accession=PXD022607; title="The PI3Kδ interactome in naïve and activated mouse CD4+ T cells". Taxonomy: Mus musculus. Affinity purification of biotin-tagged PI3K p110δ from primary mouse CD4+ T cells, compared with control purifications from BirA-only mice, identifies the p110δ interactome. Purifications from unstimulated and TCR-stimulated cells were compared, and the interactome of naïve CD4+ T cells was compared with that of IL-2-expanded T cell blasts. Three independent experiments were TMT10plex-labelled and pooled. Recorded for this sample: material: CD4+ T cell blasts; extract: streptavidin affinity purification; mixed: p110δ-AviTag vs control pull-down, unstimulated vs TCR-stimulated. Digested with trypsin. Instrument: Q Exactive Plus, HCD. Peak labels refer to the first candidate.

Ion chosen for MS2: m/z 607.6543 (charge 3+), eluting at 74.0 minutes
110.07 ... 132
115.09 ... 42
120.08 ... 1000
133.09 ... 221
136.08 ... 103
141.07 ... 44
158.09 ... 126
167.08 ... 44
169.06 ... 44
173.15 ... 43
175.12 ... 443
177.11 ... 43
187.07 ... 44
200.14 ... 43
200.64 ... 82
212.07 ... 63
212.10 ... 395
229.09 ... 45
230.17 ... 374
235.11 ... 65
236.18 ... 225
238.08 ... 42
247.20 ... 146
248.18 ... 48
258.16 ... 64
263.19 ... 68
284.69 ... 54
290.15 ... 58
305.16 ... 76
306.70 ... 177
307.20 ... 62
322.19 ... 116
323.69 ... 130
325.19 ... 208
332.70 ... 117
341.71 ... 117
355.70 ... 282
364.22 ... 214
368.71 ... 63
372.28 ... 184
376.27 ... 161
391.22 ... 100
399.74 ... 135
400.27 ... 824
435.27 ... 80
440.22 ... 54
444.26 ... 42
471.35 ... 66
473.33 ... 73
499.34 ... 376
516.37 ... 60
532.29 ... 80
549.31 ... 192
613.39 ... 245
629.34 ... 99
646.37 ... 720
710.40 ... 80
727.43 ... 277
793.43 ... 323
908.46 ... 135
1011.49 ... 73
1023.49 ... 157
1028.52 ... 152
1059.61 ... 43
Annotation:
- y1, 175.12
- y2, 322.19
- y3, 435.27
- y4, 549.31
- y5, 646.37
- y5^2, 323.69
- y6, 793.43
- y7, 908.46
- y8, 1023.49
- b1, 400.27
- b1^2, 200.64
- b2, 499.34
- b3, 613.39
- b3^2, 307.20
- b4, 727.43
- b4^2, 364.22
- b5^2, 399.74
- b7, 1028.52
- y1-NH3, 158.09
- y2-NH3, 305.16
- y4-NH3, 532.29
- y5-NH3, 629.34
- b4-NH3, 710.40
- b4-NH3^2, 355.70
- b5-NH3^2, 391.22
- b7-NH3, 1011.49
- a1, 372.28
- a2, 471.35
- internal-AD, 187.07
- internal-PN, 212.10
- internal-NN, 229.09
- internal-PNL, 325.19
- immonium F, 120.08
- intact tag, 230.17
Match: [+229.1629]-K[+42.0106]VNNADDFPNLFR
Conf.: fairly confident, 90%
Modifications: a TMT 6/10/11-plex tag on the N-terminus and acetylation on K1
Share of listed intensity explained: 76%
Backbone bonds with an ion: 12 of 12
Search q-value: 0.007
Order taken from the database: none